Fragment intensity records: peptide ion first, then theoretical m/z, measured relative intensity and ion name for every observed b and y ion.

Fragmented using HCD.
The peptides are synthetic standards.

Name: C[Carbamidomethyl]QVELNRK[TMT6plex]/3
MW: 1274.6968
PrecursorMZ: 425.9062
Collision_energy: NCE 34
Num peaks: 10
266.692 4 y2^2+
289.096 15 b2
323.714 11 y3^2+
376.276 33 y1
380.256 43 y4^2+
388.165 3 b3
444.777 75 y5^2+
450.721 2 b7^2+
494.311 100 y6^2+
558.340 23 y7^2+

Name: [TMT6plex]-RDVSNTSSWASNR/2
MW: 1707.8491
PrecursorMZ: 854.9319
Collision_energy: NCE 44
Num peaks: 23
175.119 100 y1
289.162 11 y2
376.194 8 y3
386.271 27 b1
447.231 11 y4
451.748 5 b6^2+
495.264 13 b7^2+
501.298 21 b2
538.780 11 b8^2+
600.367 5 b3
631.820 16 b9^2+
633.310 7 y5
667.339 7 b10^2+
687.399 6 b4
710.855 5 b11^2+
720.342 12 y6
767.876 10 b12^2+
807.374 10 y7
908.422 7 y8
1076.553 9 b8
1109.497 10 y10
1323.592 10 y12
1534.745 6 b12

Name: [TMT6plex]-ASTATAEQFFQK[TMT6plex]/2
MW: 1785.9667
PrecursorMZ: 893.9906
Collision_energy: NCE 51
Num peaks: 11
301.207 100 b1
376.276 26 y1
388.239 84 b2
489.287 71 b3
504.334 7 y2
560.324 56 b4
651.403 4 y3
661.372 40 b5
732.409 16 b6
861.452 9 b7
989.510 1 b8

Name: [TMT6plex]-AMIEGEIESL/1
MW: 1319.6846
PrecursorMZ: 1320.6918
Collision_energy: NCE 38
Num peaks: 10
219.134 1 y2
301.207 64 b1
432.248 100 b2
545.332 36 b3
674.374 33 b4
731.396 23 b5
860.439 47 b6
973.523 7 b7
1102.565 6 b8
1189.597 1 b9

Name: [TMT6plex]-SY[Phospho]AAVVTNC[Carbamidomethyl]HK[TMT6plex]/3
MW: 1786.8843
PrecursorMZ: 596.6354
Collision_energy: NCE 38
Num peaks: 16
257.171 22 y2^2+
337.186 17 y3^2+
376.276 90 y1
394.208 10 y4^2+
444.732 27 y5^2+
494.266 8 y6^2+
513.335 48 y2
631.269 23 b3
673.365 31 y3
702.306 88 b4
787.408 20 y4
801.375 100 b5
888.456 26 y5
900.443 29 b6
987.524 6 y6
1275.564 6 b9